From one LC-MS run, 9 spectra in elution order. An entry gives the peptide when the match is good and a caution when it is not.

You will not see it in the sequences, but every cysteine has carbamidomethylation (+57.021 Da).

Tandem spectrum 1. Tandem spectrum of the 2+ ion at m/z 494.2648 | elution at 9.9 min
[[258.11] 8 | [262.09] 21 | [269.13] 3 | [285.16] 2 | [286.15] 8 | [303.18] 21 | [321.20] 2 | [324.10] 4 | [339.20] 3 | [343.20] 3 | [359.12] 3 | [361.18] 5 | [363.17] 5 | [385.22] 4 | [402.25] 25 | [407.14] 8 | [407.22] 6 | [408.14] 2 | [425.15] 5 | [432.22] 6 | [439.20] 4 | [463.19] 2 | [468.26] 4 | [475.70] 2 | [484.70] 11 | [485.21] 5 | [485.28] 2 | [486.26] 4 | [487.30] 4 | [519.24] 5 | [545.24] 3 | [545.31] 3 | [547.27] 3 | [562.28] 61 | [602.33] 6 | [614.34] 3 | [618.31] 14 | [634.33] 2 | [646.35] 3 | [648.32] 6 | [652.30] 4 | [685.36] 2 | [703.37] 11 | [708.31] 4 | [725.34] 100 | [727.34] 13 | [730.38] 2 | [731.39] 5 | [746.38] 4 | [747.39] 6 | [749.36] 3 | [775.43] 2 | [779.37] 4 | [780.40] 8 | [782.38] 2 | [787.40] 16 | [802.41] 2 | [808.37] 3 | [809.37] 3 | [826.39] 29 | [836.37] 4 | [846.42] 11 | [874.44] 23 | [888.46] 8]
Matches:
1. ISGQDQALR - 90%
2. VGQGTLAGER - 5%
Mass error: +0.5 ppm | Intensity explained: 9% | Bonds covered: 5 of 8 | Species: Myxococcus xanthus | Order not fixed by the main ion series: Q6-R9
Peak labels under the best match: 487.30 y4 | 602.33 y5 | 730.38 y6 | 787.40 y7 | 874.44 y8
Looks chimeric with: CTYCVQR (2+, m/z 493.71): 262.09 b2 | 303.18 y2 | 402.25 y3 | 425.15 b3 | 562.28 y4 | 725.34 y5 | 826.39 y6

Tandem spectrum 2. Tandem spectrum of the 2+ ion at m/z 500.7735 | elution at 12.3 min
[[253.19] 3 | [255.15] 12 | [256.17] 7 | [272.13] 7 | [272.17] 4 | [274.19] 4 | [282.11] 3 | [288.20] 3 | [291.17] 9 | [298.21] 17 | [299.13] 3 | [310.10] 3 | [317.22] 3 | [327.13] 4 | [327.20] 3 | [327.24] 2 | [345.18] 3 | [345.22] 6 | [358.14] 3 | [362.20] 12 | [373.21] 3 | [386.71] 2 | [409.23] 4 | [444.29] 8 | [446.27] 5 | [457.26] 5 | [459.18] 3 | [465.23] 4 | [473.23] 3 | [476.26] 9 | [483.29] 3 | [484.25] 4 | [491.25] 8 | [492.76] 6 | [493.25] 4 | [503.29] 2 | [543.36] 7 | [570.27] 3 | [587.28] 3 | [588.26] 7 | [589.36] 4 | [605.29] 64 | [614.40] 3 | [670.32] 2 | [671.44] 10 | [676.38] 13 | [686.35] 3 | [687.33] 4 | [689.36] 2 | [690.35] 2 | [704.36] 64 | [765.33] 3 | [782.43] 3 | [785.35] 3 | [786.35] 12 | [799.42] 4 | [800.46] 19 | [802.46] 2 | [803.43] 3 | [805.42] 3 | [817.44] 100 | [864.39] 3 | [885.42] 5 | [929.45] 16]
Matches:
1. AEEGAVVAVR - 90%
Mass error: -2.5 ppm | Intensity explained: 8% | Bonds covered: 6 of 9 | Order not fixed by the main ion series: A1-E2, E3-G4, V9-R10
Peak labels: 274.19 y2 | 345.22 y3 | 444.29 y4 | 543.36 y5 | 614.40 y6 | 800.46 y8
Looks chimeric with: AILVNENTK (2+, m/z 501.28): 298.21 b3 | 362.20 y3 | 491.25 y4 | 605.29 y5 | 704.36 y6 | 817.44 y7

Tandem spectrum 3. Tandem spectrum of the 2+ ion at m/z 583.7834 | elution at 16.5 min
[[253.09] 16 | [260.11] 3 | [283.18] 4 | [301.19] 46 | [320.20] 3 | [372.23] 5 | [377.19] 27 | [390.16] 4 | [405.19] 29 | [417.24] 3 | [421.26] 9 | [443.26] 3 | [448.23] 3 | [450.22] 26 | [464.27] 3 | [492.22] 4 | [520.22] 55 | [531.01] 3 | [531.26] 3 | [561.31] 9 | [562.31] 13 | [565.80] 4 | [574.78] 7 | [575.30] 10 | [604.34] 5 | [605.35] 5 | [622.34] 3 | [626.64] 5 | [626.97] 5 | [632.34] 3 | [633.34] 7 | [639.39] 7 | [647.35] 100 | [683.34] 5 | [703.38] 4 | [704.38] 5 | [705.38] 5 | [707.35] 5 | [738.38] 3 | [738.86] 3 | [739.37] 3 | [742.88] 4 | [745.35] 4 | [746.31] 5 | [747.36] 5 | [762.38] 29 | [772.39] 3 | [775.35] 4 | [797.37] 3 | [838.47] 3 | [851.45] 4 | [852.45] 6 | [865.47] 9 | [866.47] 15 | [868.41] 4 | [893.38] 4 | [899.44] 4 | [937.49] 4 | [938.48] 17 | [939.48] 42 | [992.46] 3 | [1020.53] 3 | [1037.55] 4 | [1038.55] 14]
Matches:
1. [Gln->pyro-Glu]-QGVHDPEFVR - 99%
Mass error: +0.5 ppm | Intensity explained: 47% | Bonds covered: 5 of 9 | Order not fixed by the main ion series: Q1-V3, P6-E7, V9-R10
Peak labels: 253.09 internal HD | 377.19 a4 | 405.19 b4 | 421.26 y3 | 450.22 y7^2+ | 520.22 b5 | 647.35 y5 | 745.35 y6-NH3 | 746.31 b7 | 762.38 y6 | 893.38 b8 | 899.44 y7
Looks chimeric with: KVSFAAPYPGK (2+, m/z 582.82): 301.19 y3 | 561.31 y5 | 604.34 b6 | 632.34 y6 | 703.38 y7

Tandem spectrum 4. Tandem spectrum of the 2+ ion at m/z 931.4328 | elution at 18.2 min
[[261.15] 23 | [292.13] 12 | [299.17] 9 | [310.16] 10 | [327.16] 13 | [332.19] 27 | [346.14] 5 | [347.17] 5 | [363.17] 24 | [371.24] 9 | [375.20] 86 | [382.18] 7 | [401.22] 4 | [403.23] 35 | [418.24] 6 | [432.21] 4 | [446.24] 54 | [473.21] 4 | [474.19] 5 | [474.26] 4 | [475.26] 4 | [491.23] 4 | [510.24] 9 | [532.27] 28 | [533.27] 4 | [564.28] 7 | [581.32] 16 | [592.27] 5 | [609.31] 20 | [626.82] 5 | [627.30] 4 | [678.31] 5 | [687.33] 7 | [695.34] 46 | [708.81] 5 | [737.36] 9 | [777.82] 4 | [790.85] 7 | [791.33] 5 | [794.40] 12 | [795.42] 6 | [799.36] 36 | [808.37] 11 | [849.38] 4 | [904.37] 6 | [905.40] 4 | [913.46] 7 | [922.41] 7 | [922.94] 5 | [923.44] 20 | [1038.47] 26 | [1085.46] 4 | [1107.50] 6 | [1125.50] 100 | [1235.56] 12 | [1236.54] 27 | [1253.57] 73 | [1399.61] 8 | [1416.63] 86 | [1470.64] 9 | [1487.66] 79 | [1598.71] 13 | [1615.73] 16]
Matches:
1. KMGFYQSGMGSLEAEAR - 70%
Peak labels: 375.20 y3 | 446.24 y4 | 627.30 b5 | 708.81 b13^2+ | 737.36 b6-H2O | 922.41 precursor-H2O^2+ | 1107.50 y11 | 1235.56 y12 | 1399.61 b13-NH3 | 1416.63 b13 | 1470.64 b14-NH3 | 1487.66 b14 | 1598.71 b15-H2O

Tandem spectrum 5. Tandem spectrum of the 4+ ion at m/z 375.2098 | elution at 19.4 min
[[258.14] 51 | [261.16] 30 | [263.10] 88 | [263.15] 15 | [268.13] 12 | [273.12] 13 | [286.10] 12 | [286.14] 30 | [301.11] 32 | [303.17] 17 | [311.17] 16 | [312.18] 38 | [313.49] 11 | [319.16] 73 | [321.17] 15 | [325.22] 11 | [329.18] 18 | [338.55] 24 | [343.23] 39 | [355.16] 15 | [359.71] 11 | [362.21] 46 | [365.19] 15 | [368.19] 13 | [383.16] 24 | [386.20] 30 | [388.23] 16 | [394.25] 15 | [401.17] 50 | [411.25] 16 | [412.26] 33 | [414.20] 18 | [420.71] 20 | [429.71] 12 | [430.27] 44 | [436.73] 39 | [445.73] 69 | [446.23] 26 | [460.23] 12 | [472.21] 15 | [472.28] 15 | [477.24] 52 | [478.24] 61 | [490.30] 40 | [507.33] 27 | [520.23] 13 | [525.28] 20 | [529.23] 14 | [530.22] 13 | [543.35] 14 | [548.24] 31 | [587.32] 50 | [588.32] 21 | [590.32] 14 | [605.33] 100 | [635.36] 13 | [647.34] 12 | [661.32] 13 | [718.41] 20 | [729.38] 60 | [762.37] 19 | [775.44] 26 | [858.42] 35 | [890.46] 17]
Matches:
1. KLSTLPEGFNVHR - 98%
Mass error: +0.1 ppm | Intensity explained: 26% | Bonds covered: 7 of 12 | Order not fixed by the main ion series: K1-T4, G8-F9, H12-R13
Peak labels: 263.15 y4^2+ | 312.18 y2 | 319.16 y8^3+ | 365.19 y6^2+ | 411.25 y3 | 412.26 b4-H2O | 420.71 y7-H2O^2+ | 429.71 y7^2+ | 430.27 b4 | 478.24 y8^2+ | 525.28 y4 | 543.35 b5 | 729.38 y6 | 858.42 y7

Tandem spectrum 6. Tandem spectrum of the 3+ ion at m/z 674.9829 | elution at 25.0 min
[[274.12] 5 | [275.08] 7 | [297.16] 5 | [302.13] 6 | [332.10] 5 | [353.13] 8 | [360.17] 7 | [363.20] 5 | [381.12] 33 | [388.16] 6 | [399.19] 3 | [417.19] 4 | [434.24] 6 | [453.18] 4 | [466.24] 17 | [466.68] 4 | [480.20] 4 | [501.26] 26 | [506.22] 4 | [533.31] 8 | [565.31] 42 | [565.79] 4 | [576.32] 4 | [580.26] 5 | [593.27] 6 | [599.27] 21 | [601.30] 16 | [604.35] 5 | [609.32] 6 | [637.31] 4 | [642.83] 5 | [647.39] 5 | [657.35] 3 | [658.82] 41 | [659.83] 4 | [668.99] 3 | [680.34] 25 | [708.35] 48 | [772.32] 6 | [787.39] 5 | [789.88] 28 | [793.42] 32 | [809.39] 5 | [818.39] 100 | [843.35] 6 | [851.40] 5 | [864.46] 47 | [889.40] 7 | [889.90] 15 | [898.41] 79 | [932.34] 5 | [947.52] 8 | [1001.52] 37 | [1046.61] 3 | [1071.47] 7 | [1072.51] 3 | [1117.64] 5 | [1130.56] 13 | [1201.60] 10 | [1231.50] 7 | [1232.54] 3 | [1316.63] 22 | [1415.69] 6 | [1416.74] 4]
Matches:
1. GGICGYVDAEHALDVGYAR - 99%
Mass error: +0.2 ppm | Intensity explained: 78% | Bonds covered: 14 of 18 | Order not fixed by the main ion series: G1-I3, G16-Y17, A18-R19
Peak labels: 274.12 internal IC | 360.17 a4 | 381.12 internal CGY | 388.16 b4 | 466.24 y4 | 501.26 y9^2+ | 565.31 y5 | 565.79 y10^2+ | 599.27 y16^3+ | 601.30 y11^2+ | 658.82 y12^2+ | 680.34 y6 | 708.35 y13^2+ | 789.88 y14^2+ | 793.42 y7 | 809.39 y15-H2O^2+ | 818.39 y15^2+ | 864.46 y8 | 889.40 b17^2+ | 889.90 y16-NH3^2+ | 898.41 y16^2+ | 1001.52 y9 | 1130.56 y10 | 1201.60 y11 | 1316.63 y12 | 1415.69 y13

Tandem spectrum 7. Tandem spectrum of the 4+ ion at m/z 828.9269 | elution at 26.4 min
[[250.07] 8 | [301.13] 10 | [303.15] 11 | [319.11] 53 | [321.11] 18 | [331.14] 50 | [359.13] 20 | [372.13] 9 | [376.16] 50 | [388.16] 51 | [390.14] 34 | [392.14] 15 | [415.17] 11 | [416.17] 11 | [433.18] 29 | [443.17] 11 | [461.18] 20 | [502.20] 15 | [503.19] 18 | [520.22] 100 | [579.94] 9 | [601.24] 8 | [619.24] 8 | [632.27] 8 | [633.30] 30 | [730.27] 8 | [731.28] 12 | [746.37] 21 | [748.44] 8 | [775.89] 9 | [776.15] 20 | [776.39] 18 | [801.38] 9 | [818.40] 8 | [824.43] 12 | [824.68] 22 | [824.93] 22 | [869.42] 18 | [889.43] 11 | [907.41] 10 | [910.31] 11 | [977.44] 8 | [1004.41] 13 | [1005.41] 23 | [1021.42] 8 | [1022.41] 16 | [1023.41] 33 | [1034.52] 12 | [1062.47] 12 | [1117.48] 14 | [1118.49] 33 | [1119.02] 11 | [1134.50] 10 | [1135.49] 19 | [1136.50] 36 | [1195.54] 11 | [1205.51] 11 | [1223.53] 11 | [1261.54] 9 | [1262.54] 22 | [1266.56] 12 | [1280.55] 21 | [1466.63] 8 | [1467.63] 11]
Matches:
1. VILGEHVTLDAGTGLVHTAPGHGQEDYEVGLK - 60%
Peak labels: 579.94 y16^3+ | 748.44 b7 | 775.89 y30^4+ | 776.15 y30^4+ isotope | 824.43 precursor-H2O^4+ | 824.68 precursor-NH3^4+ | 824.93 precursor-NH3^4+ isotope | 869.42 y16^2+

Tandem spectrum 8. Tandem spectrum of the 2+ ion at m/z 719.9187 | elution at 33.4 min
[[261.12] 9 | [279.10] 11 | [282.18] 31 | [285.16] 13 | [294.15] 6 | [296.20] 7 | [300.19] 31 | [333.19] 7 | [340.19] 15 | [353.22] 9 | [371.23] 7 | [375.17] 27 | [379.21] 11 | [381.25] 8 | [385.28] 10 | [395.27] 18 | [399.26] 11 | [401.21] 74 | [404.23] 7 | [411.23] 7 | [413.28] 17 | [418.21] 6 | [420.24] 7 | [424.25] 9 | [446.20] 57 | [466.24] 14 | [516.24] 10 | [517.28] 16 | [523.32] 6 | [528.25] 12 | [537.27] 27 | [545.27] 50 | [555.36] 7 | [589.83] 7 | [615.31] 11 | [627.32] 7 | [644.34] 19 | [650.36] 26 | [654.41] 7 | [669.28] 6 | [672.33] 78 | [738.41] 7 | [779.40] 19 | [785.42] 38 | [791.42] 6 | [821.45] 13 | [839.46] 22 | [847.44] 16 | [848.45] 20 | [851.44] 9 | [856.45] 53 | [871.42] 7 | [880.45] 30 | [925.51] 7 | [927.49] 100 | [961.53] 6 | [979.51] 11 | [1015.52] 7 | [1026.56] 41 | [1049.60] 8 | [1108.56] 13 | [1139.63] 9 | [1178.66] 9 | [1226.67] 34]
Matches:
1. VLSLVAALGVDPER - 99%
Mass error: +2.6 ppm | Intensity explained: 47% | Bonds covered: 10 of 13 | Order not fixed by the main ion series: V1-L2, P12-R14
Peak labels: 282.18 b3-H2O | 300.19 b3 | 371.23 internal SLVA | 385.28 a4 | 395.27 b4-H2O | 401.21 y3 | 413.28 b4 | 516.24 y4 | 615.31 y5 | 654.41 b7 | 672.33 y6 | 785.42 y7 | 856.45 y8 | 927.49 y9 | 1026.56 y10 | 1226.67 y12
Looks chimeric with: VPAIQTQTPIEVTEIASGFR (3+, m/z 719.72): 379.21 y3 | 381.25 b4 | 466.24 y4 | 650.36 y6 | 738.41 b7 | 779.40 y7 | 839.46 b8 | 880.45 y8 | 979.51 y9 | 1049.60 b10 | 1108.56 y10

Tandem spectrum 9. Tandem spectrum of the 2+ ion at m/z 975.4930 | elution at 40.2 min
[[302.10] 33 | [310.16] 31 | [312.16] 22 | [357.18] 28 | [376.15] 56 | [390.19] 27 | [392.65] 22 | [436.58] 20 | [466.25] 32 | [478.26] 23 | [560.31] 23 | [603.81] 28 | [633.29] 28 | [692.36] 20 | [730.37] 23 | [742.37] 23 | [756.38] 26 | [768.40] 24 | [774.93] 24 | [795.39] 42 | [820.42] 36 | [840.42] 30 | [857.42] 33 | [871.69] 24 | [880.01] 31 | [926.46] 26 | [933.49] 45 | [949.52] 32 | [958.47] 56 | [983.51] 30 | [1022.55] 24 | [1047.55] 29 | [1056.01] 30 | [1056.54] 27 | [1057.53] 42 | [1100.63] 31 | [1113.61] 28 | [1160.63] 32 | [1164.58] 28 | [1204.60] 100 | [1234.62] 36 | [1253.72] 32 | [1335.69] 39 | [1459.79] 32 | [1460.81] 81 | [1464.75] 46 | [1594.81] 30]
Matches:
1. NELEFIFVTHMDDVLK - 90%
Mass error: +5.6 ppm | Intensity explained: 21% | Bonds covered: 7 of 15 | Order not fixed by the main ion series: N1-L3, H10-K16
Peak labels: 357.18 b3 | 633.29 b5 | 857.42 y7 | 958.47 y8 | 1057.53 y9 | 1204.60 y10 | 1464.75 y12

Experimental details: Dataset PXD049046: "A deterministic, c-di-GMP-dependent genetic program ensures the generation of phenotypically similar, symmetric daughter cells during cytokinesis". The biological material was derived from Myxococcus xanthus. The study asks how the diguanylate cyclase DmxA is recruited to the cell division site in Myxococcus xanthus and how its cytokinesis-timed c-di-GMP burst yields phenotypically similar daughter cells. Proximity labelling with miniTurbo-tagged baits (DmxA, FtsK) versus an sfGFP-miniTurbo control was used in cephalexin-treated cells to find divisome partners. Sample details: material: cells; treatment: biotin 100 µM and cephalexin 35 µg/ml; time: 4 h; medium: 1% CTT liquid medium; extract: streptavidin enrichment of biotinylated proteins, on-bead tryptic digest. The peptides come from proteins digested with trypsin. The spectra come from Orbitrap Exploris 480, and fragmentation was by HCD.